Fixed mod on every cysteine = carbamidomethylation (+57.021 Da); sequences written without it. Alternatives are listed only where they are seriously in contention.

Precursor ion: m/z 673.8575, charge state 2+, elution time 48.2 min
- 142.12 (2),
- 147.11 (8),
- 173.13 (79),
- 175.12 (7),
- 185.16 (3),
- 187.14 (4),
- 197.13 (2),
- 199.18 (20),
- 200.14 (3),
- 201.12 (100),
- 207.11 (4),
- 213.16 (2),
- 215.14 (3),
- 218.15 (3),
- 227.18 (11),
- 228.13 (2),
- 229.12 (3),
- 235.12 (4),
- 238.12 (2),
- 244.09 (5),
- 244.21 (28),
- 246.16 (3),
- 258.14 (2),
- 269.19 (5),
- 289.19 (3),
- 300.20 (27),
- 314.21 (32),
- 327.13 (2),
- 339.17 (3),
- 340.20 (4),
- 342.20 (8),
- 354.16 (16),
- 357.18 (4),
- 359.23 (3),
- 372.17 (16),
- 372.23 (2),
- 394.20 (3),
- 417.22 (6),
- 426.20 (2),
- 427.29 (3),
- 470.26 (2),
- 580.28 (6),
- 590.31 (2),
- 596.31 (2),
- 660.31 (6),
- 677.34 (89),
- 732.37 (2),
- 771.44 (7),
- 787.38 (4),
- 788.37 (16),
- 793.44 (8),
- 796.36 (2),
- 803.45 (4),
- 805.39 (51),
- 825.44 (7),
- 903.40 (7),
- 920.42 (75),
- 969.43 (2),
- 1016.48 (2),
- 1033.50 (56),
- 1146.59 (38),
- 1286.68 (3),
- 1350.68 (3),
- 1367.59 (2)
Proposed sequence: TVIIDQPYGNAR
Match confidence: firm, 99%
Could also be: none close
Chemical formula: C59H95N17O19
Precursor mass error: +1.1 ppm
Protein: Chaperonin 1 60 kDa (EHI_178570, A0A8U0WP12)
Residues: 44-55
Order not fixed by the main ion series: T1-V2, G9-N10
Identified fragments:
a2	173.13
y1	175.12
int VI-CO	185.16
int II-CO	199.18
b2	201.12
int VI	213.16
int II	227.18
int ID	229.12
int DQ	244.09
y2	246.16
b3	314.21
y6^2	339.17
int IID	342.20
int IDQ	357.18
y4	417.22
b4	427.29
int IIDQ	470.26
y5	580.28
y6-NH3	660.31
y6	677.34
y7-NH3	788.37
y7	805.39
y8-NH3	903.40
y8	920.42
y9-NH3	1016.48
y9	1033.50
y10	1146.59

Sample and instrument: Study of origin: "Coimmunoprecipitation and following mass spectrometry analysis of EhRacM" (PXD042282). Material from Entamoeba histolytica HM-1:IMSS was analysed. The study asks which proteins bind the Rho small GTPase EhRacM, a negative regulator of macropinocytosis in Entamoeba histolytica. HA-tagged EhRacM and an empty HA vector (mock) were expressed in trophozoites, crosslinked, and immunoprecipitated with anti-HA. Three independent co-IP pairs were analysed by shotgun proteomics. The sample: strain: HM-1:IMSS; material: trophozoites; genotype: HA-EhRacM overexpression; treatment: DSP crosslinking; medium: BIS medium; extract: anti-HA co-immunoprecipitation eluate. Digest: trypsin. Measured on Orbitrap Fusion Lumos.